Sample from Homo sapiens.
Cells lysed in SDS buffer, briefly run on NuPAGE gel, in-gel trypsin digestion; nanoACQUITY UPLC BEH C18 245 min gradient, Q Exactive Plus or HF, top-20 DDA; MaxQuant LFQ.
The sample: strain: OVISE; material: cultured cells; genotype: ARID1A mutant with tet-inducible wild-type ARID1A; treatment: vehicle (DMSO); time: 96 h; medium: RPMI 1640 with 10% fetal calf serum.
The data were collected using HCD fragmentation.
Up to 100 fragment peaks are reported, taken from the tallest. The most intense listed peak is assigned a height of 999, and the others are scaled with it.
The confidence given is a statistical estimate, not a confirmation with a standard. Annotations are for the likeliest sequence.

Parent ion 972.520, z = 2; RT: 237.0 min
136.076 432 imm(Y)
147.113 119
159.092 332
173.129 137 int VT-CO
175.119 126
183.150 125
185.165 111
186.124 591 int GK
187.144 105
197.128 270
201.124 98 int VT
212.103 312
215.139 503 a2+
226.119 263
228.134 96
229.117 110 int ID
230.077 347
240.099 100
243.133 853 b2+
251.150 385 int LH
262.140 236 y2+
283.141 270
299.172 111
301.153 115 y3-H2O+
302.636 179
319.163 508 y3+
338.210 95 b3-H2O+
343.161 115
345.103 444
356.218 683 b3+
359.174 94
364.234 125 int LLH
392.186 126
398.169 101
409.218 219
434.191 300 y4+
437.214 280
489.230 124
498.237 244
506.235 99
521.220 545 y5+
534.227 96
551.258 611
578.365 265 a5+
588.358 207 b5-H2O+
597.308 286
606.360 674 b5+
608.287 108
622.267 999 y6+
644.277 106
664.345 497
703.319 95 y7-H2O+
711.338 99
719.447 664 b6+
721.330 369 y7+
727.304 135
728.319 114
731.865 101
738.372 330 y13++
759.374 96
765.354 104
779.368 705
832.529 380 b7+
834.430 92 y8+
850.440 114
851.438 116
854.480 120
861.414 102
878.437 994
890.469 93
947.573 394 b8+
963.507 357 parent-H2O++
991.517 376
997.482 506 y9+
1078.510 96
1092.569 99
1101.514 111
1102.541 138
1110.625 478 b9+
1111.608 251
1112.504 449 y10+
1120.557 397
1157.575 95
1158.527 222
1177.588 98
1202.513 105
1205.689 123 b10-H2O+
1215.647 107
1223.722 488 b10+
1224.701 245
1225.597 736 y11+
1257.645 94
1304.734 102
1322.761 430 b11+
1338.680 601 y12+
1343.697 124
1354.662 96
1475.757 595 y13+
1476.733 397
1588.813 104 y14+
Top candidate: ELLLHLIDYLVTSDGKD
Confidence in the match: almost certain, 99%
Molecular formula: C88H142N20O29; Matched intensity: 55%; Bond coverage: 14 of 16; Taxon: Homo sapiens; Observed mass: 1943.025 Da; Residues the ladder does not order: E1-L2, K16-D17